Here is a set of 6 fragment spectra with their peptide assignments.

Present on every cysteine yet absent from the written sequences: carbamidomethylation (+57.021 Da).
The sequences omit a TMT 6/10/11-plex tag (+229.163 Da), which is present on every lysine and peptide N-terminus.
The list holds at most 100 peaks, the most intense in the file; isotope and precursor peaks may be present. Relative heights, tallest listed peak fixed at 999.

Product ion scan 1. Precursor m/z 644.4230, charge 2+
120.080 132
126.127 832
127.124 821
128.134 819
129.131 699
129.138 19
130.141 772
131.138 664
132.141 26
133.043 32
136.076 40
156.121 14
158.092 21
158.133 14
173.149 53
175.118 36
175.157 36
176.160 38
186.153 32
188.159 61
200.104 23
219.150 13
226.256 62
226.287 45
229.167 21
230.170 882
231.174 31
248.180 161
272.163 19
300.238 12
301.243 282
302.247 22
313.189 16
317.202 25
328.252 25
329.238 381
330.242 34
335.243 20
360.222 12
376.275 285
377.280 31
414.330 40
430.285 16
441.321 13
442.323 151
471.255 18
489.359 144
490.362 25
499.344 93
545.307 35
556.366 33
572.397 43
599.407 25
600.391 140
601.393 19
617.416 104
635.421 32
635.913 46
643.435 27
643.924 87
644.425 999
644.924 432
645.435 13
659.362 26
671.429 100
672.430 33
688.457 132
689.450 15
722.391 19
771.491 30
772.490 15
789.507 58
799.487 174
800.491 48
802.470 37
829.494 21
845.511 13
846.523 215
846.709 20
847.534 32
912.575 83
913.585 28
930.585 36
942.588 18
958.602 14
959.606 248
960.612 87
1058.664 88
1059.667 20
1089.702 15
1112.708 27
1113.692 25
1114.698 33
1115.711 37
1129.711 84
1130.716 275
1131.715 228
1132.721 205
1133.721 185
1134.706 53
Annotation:
376.275,y1 +K
489.359,y2 +L
617.416,y3 +Q
688.457,y4 +A
789.507,y5 +T
846.523,y6 +G
959.606,y7 +L
329.238,b1 +V
442.323,b2 +L
499.344,b3 +G
600.391,b4 +T
671.429,b5 +A
799.487,b6 +Q
912.575,b7 +L
599.407,y3-H2O
771.491,y5-H2O
829.494,y6-NH3
942.588,y7-NH3
301.243,a1
414.330,a2
572.397,a4
643.435,a5
635.421,p-H2O^2
635.913,p-NH3^2
644.425,p^2
200.104,int AQ
313.189,int AQL
230.170,whole tag
126.127,tag reporter
127.124,tag reporter
128.134,tag reporter
129.131,tag reporter
129.138,tag reporter
130.141,tag reporter
131.138,tag reporter
132.141,tag reporter M+1
231.174,whole tag M+1
302.247,a1 M+1
330.242,b1 M+1
377.280,y1 M+1
490.362,y2 M+1
601.393,b4 M+1
644.924,p^2 M+1
672.430,b5 M+1
772.490,y5-H2O M+1
800.491,b6 M+1
913.585,b7 M+1
960.612,y7 M+1
Peptide: VLGTAQLK (very strong)
Protein match: Coiled-coil and C2 domain-containing protein 1A (CC2D1A, Q6P1N0)

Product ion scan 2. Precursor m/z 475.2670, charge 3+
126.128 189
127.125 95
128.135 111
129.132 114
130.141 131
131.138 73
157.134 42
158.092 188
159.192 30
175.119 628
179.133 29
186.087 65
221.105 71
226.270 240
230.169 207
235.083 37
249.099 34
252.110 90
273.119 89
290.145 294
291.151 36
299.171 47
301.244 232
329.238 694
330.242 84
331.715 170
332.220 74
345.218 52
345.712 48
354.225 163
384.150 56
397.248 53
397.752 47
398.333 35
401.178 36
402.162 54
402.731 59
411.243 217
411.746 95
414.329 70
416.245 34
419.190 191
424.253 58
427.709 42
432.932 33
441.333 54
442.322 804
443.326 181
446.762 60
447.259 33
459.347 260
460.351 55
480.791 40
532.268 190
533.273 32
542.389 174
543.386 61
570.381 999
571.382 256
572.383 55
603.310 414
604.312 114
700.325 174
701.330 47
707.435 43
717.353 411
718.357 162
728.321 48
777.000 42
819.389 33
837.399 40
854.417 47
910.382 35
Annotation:
175.119,y1 +R
290.145,y2 +D
419.190,y3 +E
532.268,y4 +L
603.310,y5 +A
717.353,y6 +N
854.417,y7 +H
427.709,y7^2
329.238,b1 +V
442.322,b2 +I
570.381,b3 +Q
707.435,b4 +H
354.225,b4^2
411.243,b5^2 +N
446.762,b6^2 +A
158.092,y1-NH3
273.119,y2-NH3
401.178,y3-H2O
402.162,y3-NH3
700.325,y6-NH3
345.218,b4-H2O^2
345.712,b4-NH3^2
402.731,b5-NH3^2
301.244,a1
414.329,a2
542.389,a3
186.087,int NA
252.110,int HN
299.171,int NAL
230.169,whole tag
126.128,tag reporter
127.125,tag reporter
128.135,tag reporter
129.132,tag reporter
130.141,tag reporter
131.138,tag reporter
291.151,y2 M+1
330.242,b1 M+1
411.746,b5^2 M+1
443.326,b2 M+1
533.273,y4 M+1
571.382,b3 M+1
572.383,b3 M+2
604.312,y5 M+1
701.330,y6-NH3 M+1
718.357,y6 M+1
Peptide: VIQHNALEDR (very strong)
Protein match: Dynamin-like GTPase OPA1, mitochondrial (OPA1, O60313)

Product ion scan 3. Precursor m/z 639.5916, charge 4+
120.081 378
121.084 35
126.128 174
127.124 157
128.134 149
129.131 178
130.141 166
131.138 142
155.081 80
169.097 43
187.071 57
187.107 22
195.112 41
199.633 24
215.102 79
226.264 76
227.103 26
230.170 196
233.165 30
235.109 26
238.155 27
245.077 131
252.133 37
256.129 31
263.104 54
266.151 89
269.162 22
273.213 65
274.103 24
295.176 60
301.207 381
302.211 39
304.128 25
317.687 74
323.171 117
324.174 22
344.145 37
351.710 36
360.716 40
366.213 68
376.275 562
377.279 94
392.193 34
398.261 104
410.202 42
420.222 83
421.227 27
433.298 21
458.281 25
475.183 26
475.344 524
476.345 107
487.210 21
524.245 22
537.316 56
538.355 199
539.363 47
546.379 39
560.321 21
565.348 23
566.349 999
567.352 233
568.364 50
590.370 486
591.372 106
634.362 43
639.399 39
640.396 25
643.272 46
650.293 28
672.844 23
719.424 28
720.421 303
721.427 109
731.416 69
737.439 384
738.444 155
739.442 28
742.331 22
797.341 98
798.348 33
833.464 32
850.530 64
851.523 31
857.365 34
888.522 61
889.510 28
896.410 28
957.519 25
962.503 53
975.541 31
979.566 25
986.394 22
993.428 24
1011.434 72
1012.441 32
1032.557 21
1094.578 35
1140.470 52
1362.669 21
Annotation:
376.275,y1 +K
475.344,y2 +V
590.370,y3 +D
737.439,y4 +F
850.530,y5 +L
979.566,y6 +E
1094.578,y7 +D
301.207,b1 +A
398.261,b2 +P
566.349,b4 +PA
720.421,b6 +PG
888.522,b8 +PA
975.541,b9 +S
1032.557,b10 +G
1362.669,b14
719.424,y4-H2O
273.213,a1
538.355,a4
155.081,int PG
169.097,int PA
187.071,int GE
187.107,int VD-CO
195.112,int PP
215.102,int VD
235.109,int FD-CO
245.077,int DE
252.133,int PGP
256.129,int PAS
263.104,int FD
266.151,int PPA
274.103,int SGE
323.171,int PAPG
344.145,int EVD
410.202,int PGPAS
420.222,int PPAPG
120.081,imm F
230.170,whole tag
126.128,tag reporter
127.124,tag reporter
128.134,tag reporter
129.131,tag reporter
130.141,tag reporter
131.138,tag reporter
121.084,imm F M+1
302.211,b1 M+1
324.174,int PAPG M+1
377.279,y1 M+1
421.227,int PPAPG M+1
476.345,y2 M+1
539.363,a4 M+1
567.352,b4 M+1
591.372,y3 M+1
721.427,b6 M+1
738.444,y4 M+1
739.442,y4 M+2
Peptide: APPAPGPASGGSGEVDELFDVK (very strong)
Protein match: Coatomer subunit epsilon (COPE, O14579)

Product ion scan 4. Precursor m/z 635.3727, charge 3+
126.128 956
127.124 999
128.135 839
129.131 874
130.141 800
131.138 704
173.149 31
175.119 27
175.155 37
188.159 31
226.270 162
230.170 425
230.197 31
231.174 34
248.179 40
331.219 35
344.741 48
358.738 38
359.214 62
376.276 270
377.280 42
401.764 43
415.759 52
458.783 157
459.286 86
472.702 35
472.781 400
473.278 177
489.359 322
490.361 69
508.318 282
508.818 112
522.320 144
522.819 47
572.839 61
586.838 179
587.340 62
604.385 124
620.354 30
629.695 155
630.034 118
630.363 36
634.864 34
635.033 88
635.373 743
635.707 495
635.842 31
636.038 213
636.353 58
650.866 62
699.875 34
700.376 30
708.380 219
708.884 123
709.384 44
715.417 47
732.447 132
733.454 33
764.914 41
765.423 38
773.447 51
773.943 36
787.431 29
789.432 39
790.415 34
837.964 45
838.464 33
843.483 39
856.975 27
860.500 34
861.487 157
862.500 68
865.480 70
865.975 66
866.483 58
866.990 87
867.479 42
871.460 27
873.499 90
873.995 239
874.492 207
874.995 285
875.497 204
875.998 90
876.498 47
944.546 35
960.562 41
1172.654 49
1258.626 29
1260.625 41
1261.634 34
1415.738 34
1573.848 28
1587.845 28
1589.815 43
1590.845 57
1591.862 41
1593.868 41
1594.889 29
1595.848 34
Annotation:
376.276,y1 +K
489.359,y2 +L
604.385,y3 +D
732.447,y4 +Q
861.487,y5 +E
960.562,y6 +V
773.447,y9^2 +KNN
359.214,b1 +E
358.738,b2^2 +K
415.759,b3^2 +N
944.546,b4 +N
472.781,b4^2
522.320,b5^2 +V
1172.654,b6 +E
586.838,b6^2
650.866,b7^2 +Q
1415.738,b8 +D
708.380,b8^2
764.914,b9^2 +L
715.417,y4-NH3
843.483,y5-H2O
699.875,b8-NH3^2
331.219,a1
629.695,p-NH3^3
635.373,p^3
230.170,whole tag
126.128,tag reporter
127.124,tag reporter
128.135,tag reporter
129.131,tag reporter
130.141,tag reporter
131.138,tag reporter
231.174,whole tag M+1
377.280,y1 M+1
473.278,b4^2 M+1
490.361,y2 M+1
522.819,b5^2 M+1
587.340,b6^2 M+1
630.034,p-NH3^3 M+1
630.363,p-NH3^3 M+2
635.707,p^3 M+1
636.038,p^3 M+2
700.376,b8-NH3^2 M+1
708.884,b8^2 M+1
709.384,b8^2 M+2
733.454,y4 M+1
773.943,y9^2 M+1
Peptide: EKNNVEQDLK (very strong)
Protein match: Epidermal growth factor receptor substrate 15 (EPS15, P42566)

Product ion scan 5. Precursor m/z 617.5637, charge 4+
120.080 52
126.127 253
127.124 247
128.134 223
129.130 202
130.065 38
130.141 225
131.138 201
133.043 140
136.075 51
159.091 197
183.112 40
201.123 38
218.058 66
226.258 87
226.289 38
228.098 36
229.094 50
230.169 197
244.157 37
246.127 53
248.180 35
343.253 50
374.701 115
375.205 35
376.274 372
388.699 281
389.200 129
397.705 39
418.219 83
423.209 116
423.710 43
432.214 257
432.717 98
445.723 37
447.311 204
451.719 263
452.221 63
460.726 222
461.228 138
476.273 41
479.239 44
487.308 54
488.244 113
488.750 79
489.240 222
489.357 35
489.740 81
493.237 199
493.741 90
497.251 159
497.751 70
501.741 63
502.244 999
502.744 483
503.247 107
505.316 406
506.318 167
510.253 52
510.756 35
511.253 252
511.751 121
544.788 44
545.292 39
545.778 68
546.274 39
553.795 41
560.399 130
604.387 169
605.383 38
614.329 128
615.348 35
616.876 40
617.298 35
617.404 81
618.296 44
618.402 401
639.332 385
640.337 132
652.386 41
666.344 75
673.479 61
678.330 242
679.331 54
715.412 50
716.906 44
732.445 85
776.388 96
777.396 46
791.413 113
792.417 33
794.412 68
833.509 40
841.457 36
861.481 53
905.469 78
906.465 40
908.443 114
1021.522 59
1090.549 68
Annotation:
376.274,y1 +K
505.316,y2 +E
604.387,y3 +V
732.445,y4 +Q
861.481,y5 +E
476.273,b2 +M(ox)V
678.330,b4 +SD
791.413,b5 +I
905.469,b6 +N
1090.549,b8 +NA
487.308,y2-H2O
244.157,y2-H2O^2
715.412,y4-NH3
614.329,b4-CH4SO
841.457,b6-CH4SO
133.043,imm C(cam)
159.091,imm W
230.169,whole tag
126.127,tag reporter
127.124,tag reporter
128.134,tag reporter
129.130,tag reporter
130.141,tag reporter
131.138,tag reporter
506.318,y2 M+1
679.331,b4 M+1
792.417,b5 M+1
906.465,b6 M+1
Peptide: M(ox)VSDINNAWGCLEQVEK (very strong)
Protein match: Alpha-actinin-1 (ACTN1, P12814)

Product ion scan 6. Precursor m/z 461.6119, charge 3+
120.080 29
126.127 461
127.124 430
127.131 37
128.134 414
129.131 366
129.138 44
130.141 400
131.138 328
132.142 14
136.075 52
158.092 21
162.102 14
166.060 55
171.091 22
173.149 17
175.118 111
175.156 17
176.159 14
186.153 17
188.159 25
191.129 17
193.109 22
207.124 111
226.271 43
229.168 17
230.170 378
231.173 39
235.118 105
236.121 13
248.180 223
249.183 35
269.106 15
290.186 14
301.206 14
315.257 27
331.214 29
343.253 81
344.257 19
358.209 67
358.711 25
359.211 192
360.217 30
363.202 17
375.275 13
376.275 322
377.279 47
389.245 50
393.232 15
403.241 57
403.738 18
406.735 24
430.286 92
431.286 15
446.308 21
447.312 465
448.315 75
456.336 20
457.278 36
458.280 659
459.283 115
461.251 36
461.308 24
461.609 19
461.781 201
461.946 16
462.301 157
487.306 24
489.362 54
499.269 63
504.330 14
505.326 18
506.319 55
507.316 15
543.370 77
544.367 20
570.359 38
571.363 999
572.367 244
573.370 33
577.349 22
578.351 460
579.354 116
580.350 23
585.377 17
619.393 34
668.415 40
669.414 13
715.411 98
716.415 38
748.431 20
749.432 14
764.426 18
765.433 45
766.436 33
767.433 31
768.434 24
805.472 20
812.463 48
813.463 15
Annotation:
376.275,y1 +K
447.312,y2 +A
578.351,y3 +M
715.411,y4 +H
358.209,y4^2
812.463,y5 +P
406.735,y5^2
359.211,b1 +E
458.280,b2 +V
571.363,b3 +I
668.415,b4 +P
805.472,b5 +H
403.241,b5^2
331.214,a1
430.286,a2
543.370,a3
461.609,p^3
207.124,int PH-CO
235.118,int PH
269.106,int HM
230.170,whole tag
126.127,tag reporter
127.124,tag reporter
127.131,tag reporter
128.134,tag reporter
129.131,tag reporter
129.138,tag reporter
130.141,tag reporter
131.138,tag reporter
132.142,tag reporter M+1
231.173,whole tag M+1
236.121,int PH M+1
358.711,y4^2 M+1
360.217,b1 M+1
377.279,y1 M+1
431.286,a2 M+1
448.315,y2 M+1
459.283,b2 M+1
461.946,p^3 M+1
572.367,b3 M+1
573.370,b3 M+2
579.354,y3 M+1
669.414,b4 M+1
716.415,y4 M+1
813.463,y5 M+1
Peptide: EVIPHMAK (very strong)
Protein match: UDP-glucose:glycoprotein glucosyltransferase 2 (UGGT2, Q9NYU1)

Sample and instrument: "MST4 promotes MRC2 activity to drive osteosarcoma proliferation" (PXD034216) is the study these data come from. Derived from Homo sapiens. Conditions of this sample: strain: SaOS-2; material: osteosarcoma cells; tmt mix: MST4 overexpression and empty vector control, three replicates each. Peptides were produced with trypsin as the protease. Spectra were acquired by HCD fragmentation; the instrument was Orbitrap Fusion.